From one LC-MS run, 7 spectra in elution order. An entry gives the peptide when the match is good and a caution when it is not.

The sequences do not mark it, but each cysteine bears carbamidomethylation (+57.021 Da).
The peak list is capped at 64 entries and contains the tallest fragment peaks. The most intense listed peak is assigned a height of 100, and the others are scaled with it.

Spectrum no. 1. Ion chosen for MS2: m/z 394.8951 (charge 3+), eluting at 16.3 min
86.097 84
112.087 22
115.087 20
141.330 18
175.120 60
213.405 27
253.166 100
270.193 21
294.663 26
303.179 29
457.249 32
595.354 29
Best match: RLPAQLSGGQR, very likely, 90%
Formula: C49H87N19O15
Theoretical neutral mass: 1181.6629 Da
Fragment assignments:
86.097 84 immonium L/I
112.087 22 immonium R-NH3
115.087 20 unassigned
141.330 18 unassigned
175.120 60 y1
213.405 27 unassigned
253.166 100 b2-NH3
270.193 21 b2
294.663 26 unassigned
303.179 29 y2
457.249 32 y9++
595.354 29 unassigned

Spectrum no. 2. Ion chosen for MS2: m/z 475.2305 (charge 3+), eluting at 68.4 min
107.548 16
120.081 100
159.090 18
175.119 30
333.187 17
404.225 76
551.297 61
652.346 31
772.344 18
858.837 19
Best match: YHDAWVTFAASR, very likely, 90%
Formula: C66H90N18O18
Theoretical neutral mass: 1422.6680 Da
Fragment assignments:
107.548 16 unassigned
120.081 100 immonium F
159.090 18 immonium W
175.119 30 y1
333.187 17 y3
404.225 76 y4
551.297 61 y5
652.346 31 y6
772.344 18 b6
858.837 19 unassigned

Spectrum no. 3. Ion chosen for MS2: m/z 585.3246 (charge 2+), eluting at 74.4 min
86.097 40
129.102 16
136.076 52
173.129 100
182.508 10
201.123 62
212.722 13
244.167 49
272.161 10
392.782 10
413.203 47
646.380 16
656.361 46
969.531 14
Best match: SLAELPSLDPK, very likely, 90%
Formula: C52H88N12O18
Theoretical neutral mass: 1168.6340 Da
Fragment assignments:
86.097 40 immonium L/I
129.102 16 y1-H2O
136.076 52 unassigned
173.129 100 a2
182.508 10 unassigned
201.123 62 b2
212.722 13 unassigned
244.167 49 y2
272.161 10 b3
392.782 10 unassigned
413.203 47 int(PSLD)
646.380 16 unassigned
656.361 46 y6
969.531 14 y9

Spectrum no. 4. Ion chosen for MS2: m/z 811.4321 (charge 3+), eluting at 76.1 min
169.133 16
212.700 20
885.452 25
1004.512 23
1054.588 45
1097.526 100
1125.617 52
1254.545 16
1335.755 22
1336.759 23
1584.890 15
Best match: LAVLRDSLADAPLPDGSTGIGHTR, toss-up, 60%
Fragment assignments:
169.133 16 unassigned
212.700 20 unassigned
885.452 25 y9
1004.512 23 unassigned
1054.588 45 b10
1097.526 100 y11
1125.617 52 b11
1254.545 16 unassigned
1335.755 22 b13
1336.759 23 b13 isotope
1584.890 15 unassigned

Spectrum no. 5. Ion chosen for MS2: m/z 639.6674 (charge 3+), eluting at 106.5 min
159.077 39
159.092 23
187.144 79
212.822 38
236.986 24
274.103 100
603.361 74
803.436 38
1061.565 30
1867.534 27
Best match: TGDALAAWAEKAEPLFAR, toss-up, 60%
Fragment assignments:
159.077 39 b2
159.092 23 immonium W
187.144 79 unassigned
212.822 38 unassigned
236.986 24 unassigned
274.103 100 b3
603.361 74 y5
803.436 38 y7
1061.565 30 unassigned
1867.534 27 unassigned

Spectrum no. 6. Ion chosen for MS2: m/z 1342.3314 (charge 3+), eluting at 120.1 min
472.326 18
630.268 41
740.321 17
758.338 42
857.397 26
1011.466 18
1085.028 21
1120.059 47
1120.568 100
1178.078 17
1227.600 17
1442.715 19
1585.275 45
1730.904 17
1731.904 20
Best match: VSDAEQQVATLTSELVDAPQPDGEEAPSRQQFEAILR, toss-up, 60%
Fragment assignments:
472.326 18 y4
630.268 41 b6
740.321 17 b7-H2O
758.338 42 b7
857.397 26 b8
1011.466 18 b10-H2O
1085.028 21 unassigned
1120.059 47 y20++
1120.568 100 y20++ isotope
1178.078 17 unassigned
1227.600 17 unassigned
1442.715 19 unassigned
1585.275 45 unassigned
1730.904 17 y15
1731.904 20 y15 isotope

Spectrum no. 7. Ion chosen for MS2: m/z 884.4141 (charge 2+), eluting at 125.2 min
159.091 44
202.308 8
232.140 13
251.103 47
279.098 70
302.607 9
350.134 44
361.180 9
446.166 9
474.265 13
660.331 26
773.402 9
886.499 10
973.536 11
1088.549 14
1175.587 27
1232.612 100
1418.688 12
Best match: DYAWGSDSLLADLEGR, near certain, 99%
Formula: C77H114N20O28
Theoretical neutral mass: 1766.8111 Da
Fragment assignments:
159.091 44 immonium W
202.308 8 unassigned
232.140 13 y2
251.103 47 a2
279.098 70 b2
302.607 9 unassigned
350.134 44 b3
361.180 9 y3
446.166 9 int(WGSD)
474.265 13 y4
660.331 26 y6
773.402 9 y7
886.499 10 y8
973.536 11 y9
1088.549 14 y10
1175.587 27 y11
1232.612 100 y12
1418.688 12 y13

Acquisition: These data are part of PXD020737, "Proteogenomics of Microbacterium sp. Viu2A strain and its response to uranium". Sampled organism(s): Microbacterium sp. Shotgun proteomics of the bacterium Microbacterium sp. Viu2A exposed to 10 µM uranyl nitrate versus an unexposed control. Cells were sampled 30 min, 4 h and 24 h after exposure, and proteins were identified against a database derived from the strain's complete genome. Experimental condition: strain: Viu2A. Cleavage enzyme: trypsin. MS used: Q Exactive HF.